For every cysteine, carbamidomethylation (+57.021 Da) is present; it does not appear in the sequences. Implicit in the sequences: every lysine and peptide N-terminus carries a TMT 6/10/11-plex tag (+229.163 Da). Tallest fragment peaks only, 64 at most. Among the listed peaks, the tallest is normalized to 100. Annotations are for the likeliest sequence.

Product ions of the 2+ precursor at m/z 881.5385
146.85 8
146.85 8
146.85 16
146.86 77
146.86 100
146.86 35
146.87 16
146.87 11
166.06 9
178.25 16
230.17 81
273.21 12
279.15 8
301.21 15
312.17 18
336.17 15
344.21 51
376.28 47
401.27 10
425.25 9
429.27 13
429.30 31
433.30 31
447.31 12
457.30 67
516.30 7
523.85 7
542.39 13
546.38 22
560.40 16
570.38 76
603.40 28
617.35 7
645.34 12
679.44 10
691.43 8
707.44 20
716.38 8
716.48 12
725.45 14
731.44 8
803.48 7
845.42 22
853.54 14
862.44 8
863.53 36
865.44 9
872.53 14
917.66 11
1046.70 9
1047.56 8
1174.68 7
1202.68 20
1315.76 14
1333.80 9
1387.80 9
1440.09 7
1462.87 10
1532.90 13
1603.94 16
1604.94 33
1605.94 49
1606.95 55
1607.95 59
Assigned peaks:
230.17,whole tag
273.21,a1
301.21,b1
376.28,y1
401.27,a2
429.27,b2
429.30,y2-H2O
447.31,y2
516.30,b3
523.85,y5++
542.39,y3-H2O
560.40,y3
617.35,a4
645.34,b4
716.38,b5
731.44,y9++
845.42,b6
872.53,precursor-H2O++
917.66,y4
1046.70,y5
1174.68,a7
1202.68,b7
1315.76,b8
1333.80,y8
First choice: AQSEAEKLAK, 0.99
Modifications: only the fixed ones
Molecular formula: C69[13C]12H139N16[15N]3O23
Monoisotopic mass: 1761.0605 Da
Mass error: +1.1 ppm
Matched intensity: 29%
Backbone bonds with an ion: 9 of 9
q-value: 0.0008
Observed mass: 1761.062 Da
Order not shown by the fragments: none

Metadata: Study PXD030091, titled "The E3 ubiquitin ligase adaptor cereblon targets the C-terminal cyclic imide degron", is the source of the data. Organisms in this study: Homo sapiens and Bos taurus. Sample details: strain: MM.1S; material: cells. The enzyme used for digestion was trypsin. The peptide ions were fragmented by HCD; the mass spectrometer was Orbitrap Fusion Lumos.